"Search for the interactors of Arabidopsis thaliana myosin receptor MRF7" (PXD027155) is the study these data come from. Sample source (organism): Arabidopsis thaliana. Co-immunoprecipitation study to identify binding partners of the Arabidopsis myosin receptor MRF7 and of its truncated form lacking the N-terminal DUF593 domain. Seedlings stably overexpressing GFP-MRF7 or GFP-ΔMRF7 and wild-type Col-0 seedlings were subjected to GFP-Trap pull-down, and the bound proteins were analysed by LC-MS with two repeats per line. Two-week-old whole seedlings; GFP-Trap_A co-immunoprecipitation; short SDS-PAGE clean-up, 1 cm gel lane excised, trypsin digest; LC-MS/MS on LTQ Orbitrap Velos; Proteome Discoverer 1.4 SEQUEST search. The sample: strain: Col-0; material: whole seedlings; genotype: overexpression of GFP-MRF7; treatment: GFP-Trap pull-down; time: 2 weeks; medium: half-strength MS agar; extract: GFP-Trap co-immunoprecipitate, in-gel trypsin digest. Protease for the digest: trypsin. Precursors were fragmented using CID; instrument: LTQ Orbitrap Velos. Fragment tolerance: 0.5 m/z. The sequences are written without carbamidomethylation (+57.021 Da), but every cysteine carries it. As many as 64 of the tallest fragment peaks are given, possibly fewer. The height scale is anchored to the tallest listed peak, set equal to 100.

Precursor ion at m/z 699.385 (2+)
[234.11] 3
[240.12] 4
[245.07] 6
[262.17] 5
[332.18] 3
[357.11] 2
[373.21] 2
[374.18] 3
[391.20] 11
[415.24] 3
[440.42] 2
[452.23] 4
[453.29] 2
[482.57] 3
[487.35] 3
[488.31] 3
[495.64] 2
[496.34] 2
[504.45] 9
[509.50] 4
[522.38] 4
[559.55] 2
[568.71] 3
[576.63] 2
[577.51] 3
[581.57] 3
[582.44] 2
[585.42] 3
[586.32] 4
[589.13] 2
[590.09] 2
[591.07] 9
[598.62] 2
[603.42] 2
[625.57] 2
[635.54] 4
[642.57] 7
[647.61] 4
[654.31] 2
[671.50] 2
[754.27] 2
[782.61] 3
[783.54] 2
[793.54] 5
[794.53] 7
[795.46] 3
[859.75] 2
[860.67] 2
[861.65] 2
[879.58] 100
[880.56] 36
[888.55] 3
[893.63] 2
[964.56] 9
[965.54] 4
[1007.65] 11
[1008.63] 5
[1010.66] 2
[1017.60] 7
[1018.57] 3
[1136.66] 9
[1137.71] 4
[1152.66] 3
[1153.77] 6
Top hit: NFEKPFLYLAR 0.99
Modified residues: none
Formula: C68H100N16O16
Intensity explained: 59%
Bond coverage: 7 of 10
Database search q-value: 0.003
Specificity: one end was not made by the enzyme
Fragment annotation:
234.11 a2
245.07 b2-NH3
262.17 b2
373.21 b3-H2O
374.18 b3-NH3
391.20 b3
504.45 y8 2+
522.38 y4
635.54 y5
782.61 y6
783.54 y6 13C
879.58 y7
880.56 y7 13C
1007.65 y8
1008.63 y8 13C
1136.66 y9
1137.71 y9 13C
1152.66 b9